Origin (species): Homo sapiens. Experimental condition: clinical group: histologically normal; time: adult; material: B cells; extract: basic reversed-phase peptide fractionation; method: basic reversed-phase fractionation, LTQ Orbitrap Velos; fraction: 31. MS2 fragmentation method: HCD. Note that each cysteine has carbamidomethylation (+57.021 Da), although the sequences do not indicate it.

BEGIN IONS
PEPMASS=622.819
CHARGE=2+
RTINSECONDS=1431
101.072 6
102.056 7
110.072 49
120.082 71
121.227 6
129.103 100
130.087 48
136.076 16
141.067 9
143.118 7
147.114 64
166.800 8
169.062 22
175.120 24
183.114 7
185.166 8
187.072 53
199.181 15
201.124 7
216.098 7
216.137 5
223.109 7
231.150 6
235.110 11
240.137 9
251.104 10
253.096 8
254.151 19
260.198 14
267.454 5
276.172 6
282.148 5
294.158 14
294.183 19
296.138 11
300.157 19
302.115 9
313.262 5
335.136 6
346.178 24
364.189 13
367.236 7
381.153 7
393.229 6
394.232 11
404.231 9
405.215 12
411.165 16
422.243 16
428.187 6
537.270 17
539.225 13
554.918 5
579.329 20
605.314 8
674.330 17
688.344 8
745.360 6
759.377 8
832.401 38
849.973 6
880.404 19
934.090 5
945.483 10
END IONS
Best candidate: EGLISAHDQFK (very strong, 99%)
Molecular formula: C55H85N15O18
Theoretical neutral mass: 1243.6197 Da
Source protein: Alpha-actinin-4 (ACTN4, O43707)
Protein positions: 564-574
Taxon: Homo sapiens
Labelled peaks: 101.072 (imm Q), 102.056 (a1+), 110.072 (imm H), 120.082 (imm F), 129.103 (y1-H2O+), 130.087 (y1-NH3+), 147.114 (y1+), 169.062 (b2-H2O+), 183.114 (int IS-H2O), 187.072 (b2+), 201.124 (int IS), 253.096 (int HD), 276.172 (y2-H2O+), 282.148 (b3-H2O+), 294.183 (y2+), 296.138 (int SAH), 300.157 (b3+), 381.153 (int HDQ), 404.231 (y3-H2O+), 405.215 (y3-NH3+), 411.165 (int SAHD), 422.243 (y3+), 537.270 (y4+), 674.330 (y5+), 745.360 (y6+), 832.401 (y7+), 945.483 (y8+)